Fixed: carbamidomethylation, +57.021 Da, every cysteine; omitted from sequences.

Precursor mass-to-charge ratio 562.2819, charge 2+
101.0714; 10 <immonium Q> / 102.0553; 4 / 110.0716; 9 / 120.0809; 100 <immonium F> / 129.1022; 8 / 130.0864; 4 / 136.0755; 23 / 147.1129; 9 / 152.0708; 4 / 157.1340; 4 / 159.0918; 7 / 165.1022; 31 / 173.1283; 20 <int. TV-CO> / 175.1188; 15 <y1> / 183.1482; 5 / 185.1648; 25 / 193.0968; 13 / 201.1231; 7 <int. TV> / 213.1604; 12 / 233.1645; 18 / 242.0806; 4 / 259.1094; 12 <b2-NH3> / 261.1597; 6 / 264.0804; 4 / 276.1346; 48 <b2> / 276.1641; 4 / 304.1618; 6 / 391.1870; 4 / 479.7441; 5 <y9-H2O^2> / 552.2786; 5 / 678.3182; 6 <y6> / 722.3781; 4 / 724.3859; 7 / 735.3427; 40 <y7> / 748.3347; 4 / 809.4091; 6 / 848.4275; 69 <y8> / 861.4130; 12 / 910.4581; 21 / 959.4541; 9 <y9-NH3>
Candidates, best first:
* FQIGDTVMGR, 90%
Modifications: none; Calculated mass: 1122.5492 Da; Explained intensity: 56%; Backbone bonds with an ion: 4 of 9; Source protein: Delta(14)-sterol reductase LBR (lbr, A0A8M9PP65); Residues: 6-15; Protein's organism: Danio rerio; Neutral mass: 1122.549 Da; Residues the ladder does not order: F1-Q2, D5-G9

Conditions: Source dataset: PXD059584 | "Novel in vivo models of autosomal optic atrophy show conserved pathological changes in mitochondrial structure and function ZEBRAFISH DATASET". Material from Danio rerio was analysed. The digest was prepared with trypsin. The instrument was Q Exactive. The software merged each recognised isotope cluster into one peak at charge 1.